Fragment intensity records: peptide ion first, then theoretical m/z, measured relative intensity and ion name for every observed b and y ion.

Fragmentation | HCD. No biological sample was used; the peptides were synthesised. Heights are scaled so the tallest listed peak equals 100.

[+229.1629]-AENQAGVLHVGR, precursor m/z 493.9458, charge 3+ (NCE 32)
175.12[13] "y1+"
232.14[13] "y2+"
234.64[29] "y4++"
291.18[14] "y5++"
301.21[22] "b1+"
331.21[30] "y3+"
340.71[2] "y6++"
369.22[6] "y7++"
404.74[4] "y8++"
430.25[40] "b2+"
468.27[72] "y4+"
544.29[52] "b3+"
575.31[2] "b9++"
581.35[79] "y5+"
590.32[2] "y11++"
653.36[2] "b11++"
672.35[56] "b4+"
680.42[20] "y6+"
737.44[100] "y7+"
743.39[17] "b5+"
800.41[71] "b6+"
808.48[36] "y8+"
899.48[28] "b7+"
936.54[1] "y9+"
1012.56[10] "b8+"

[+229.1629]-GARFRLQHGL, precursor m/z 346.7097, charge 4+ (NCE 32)
120.08[10] "imm F"
132.10[77] "y1+"
189.12[38] "y2+"
257.67[28] "b3++"
273.17[24] "b5+++"
287.19[19] "b1+"
310.87[11] "b6+++"
326.18[8] "y3+"
331.20[3] "b4++"
353.55[100] "b7+++"
358.23[14] "b2+"
366.55[2] "y9+++"
399.24[59] "b8+++"
409.25[31] "b5++"
418.25[36] "b9+++"
465.80[43] "b6++"
513.80[3] "y8++"
529.82[78] "b7++"

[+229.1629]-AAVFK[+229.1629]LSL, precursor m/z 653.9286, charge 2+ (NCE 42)
132.10[2] "y1+"
219.13[2] "y2+"
301.21[67] "b1+"
372.24[100] "b2+"
471.31[87] "b3+"
488.32[53] "b5++"
544.87[20] "b6++"
588.38[12] "b7++"
618.38[41] "b4+"
689.48[22] "y4+"
836.54[22] "y5+"
935.61[11] "y6+"
1006.65[11] "y7+"

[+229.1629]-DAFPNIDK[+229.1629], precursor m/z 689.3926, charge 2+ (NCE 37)
345.20[73] "b1+"
376.28[100] "y1+"
408.24[5] "y5++"
416.23[76] "b2+"
481.78[4] "y6++"
491.30[26] "y2+"
563.30[92] "b3+"
604.39[12] "y3+"
660.36[9] "b4+"
718.43[10] "y4+"
774.40[15] "b5+"
815.48[87] "y5+"
887.48[7] "b6+"
962.55[13] "y6+"
1002.51[20] "b7+"
1033.59[15] "y7+"

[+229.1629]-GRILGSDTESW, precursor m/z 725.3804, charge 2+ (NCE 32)
205.10[24] "y1+"
292.13[29] "y2+"
363.74[2] "b5++"
407.26[2] "b6++"
443.29[4] "b2+"
464.77[100] "b7++"
515.30[11] "b8++"
579.82[67] "b9++"
623.34[40] "b10++"
669.46[4] "b4+"
813.51[2] "b6+"
928.54[21] "b7+"
1029.59[4] "b8+"
1158.63[27] "b9+"
1245.66[12] "b10+"

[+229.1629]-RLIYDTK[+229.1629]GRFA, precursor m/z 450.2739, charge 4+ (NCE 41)
193.64[50] "b1++"
237.12[17] "y2+"
250.18[11] "b2++"
306.72[11] "b3++"
386.27[11] "b1+"
388.26[15] "b4++"
393.22[5] "y3+"
404.26[5] "y5++"
445.77[100] "b5++"
454.78[58] "y6++"
469.29[21] "b8+++"
496.29[6] "b6++"
499.36[7] "b2+"
512.29[36] "y7++"
593.82[40] "y8++"
650.37[9] "y9++"
703.43[5] "b8++"
706.91[4] "y10++"
890.53[5] "b5+"
991.58[1] "b6+"

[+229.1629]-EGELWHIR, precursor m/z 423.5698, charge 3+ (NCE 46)
175.12[89] "y1+"
213.13[13] "y3++"
288.20[45] "y2+"
359.21[58] "b1+"
416.23[75] "b2+"
425.26[43] "y3+"
545.28[100] "b3+"
611.34[10] "y4+"
658.36[7] "b4+"
724.43[1] "y5+"

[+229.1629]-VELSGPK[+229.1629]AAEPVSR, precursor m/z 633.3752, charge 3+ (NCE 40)
175.12[41] "y1+"
262.15[7] "y2+"
329.24[25] "b1+"
361.22[1] "y3+"
458.27[100] "y4+"
571.37[23] "b3+"
585.37[17] "b7++"
587.31[5] "y5+"
592.35[10] "y9++"
620.89[23] "b8++"
656.41[18] "b9++"
658.40[16] "b4+"
664.38[11] "y11++"
715.42[13] "b5+"
720.93[54] "b10++"
729.39[11] "y7+"
769.45[7] "b11++"
785.44[16] "y13++"
818.99[4] "b12++"
862.50[11] "b13++"
1086.65[4] "y8+"
1183.70[3] "y9+"
1240.72[4] "y10+"
1327.75[5] "y11+"
1440.84[2] "y12+"
1569.88[4] "y13+"

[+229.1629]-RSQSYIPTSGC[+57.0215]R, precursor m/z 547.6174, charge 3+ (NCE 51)
175.12[80] "y1+"
193.64[31] "b1++"
237.16[23] "b2++"
301.18[27] "b3++"
335.15[9] "y2+"
344.70[57] "b4++"
386.27[28] "b1+"
392.17[22] "y3+"
426.23[46] "b5++"
473.30[64] "b2+"
479.20[53] "y4+"
482.77[9] "b6++"
580.25[67] "y5+"
601.36[19] "b3+"
625.34[4] "b9++"
677.30[100] "y6+"
688.39[49] "b4+"
790.39[8] "y7+"
851.46[30] "b5+"

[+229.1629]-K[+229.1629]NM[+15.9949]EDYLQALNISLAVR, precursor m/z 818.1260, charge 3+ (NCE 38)
175.12[84] "y1+"
274.19[10] "y2+"
294.22[10] "b1++"
345.22[13] "y3+"
351.24[16] "b2++"
443.28[23] "y8++"
458.31[13] "y4+"
478.80[16] "y9++"
545.34[48] "y5+"
546.79[100] "b5++"
587.43[10] "b1+"
628.32[42] "b6++"
658.42[29] "y6+"
684.87[29] "b7++"
701.47[6] "b2+"
738.41[6] "y13++"
748.89[39] "b8++"
772.47[71] "y7+"
784.41[29] "b9++"
840.96[6] "b10++"
885.55[58] "y8+"
956.59[71] "y9+"
1084.65[61] "y10+"
1197.73[19] "y11+"
1360.79[26] "y12+"
1475.82[6] "y13+"

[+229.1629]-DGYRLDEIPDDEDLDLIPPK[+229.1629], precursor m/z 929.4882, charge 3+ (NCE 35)
237.17[6] "y2++"
285.69[20] "y3++"
345.20[9] "b1+"
361.20[2] "b4++"
376.28[75] "y1+"
402.22[1] "b2+"
473.33[57] "y2+"
475.25[20] "b6++"
539.77[17] "b7++"
565.28[1] "b3+"
570.38[100] "y3+"
596.31[10] "b8++"
644.84[1] "b9++"
683.47[6] "y4+"
702.35[22] "b10++"
721.38[2] "b4+"
759.87[29] "b11++"
796.55[1] "y5+"
824.39[6] "b12++"
834.47[1] "b5+"
881.90[37] "b13++"
911.58[1] "y6+"
938.44[4] "b14++"
949.49[11] "b6+"
995.96[76] "b15++"
1052.50[7] "b16++"
1078.54[14] "b7+"
1109.04[2] "b17++"
1191.62[11] "b8+"
1403.70[4] "b10+"
1518.73[4] "b11+"
1762.80[4] "b13+"
1990.91[5] "b15+"

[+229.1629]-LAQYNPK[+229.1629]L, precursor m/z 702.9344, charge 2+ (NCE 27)
343.25[78] "b1+"
414.29[55] "b2+"
489.36[4] "y2+"
542.35[39] "b3+"
586.41[83] "y3+"
637.39[100] "b7++"
700.46[40] "y4+"
705.41[41] "b4+"
819.46[57] "b5+"
863.52[32] "y5+"
991.58[26] "y6+"
1062.61[47] "y7+"

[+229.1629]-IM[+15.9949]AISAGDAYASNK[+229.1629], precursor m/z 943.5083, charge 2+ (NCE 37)
343.25[83] "b1+"
376.28[100] "y1+"
490.32[37] "y2+"
561.33[27] "b3+"
577.35[54] "y3+"
648.39[40] "y4+"
674.41[15] "b4+"
761.44[8] "b5+"
811.45[25] "y5+"
832.48[4] "b6+"
882.49[66] "y6+"
889.50[6] "b7+"
997.52[11] "y7+"
1004.53[11] "b8+"
1054.54[32] "y8+"
1125.57[25] "y9+"
1212.61[49] "y10+"
1238.63[4] "b10+"
1325.69[15] "y11+"
1396.73[17] "y12+"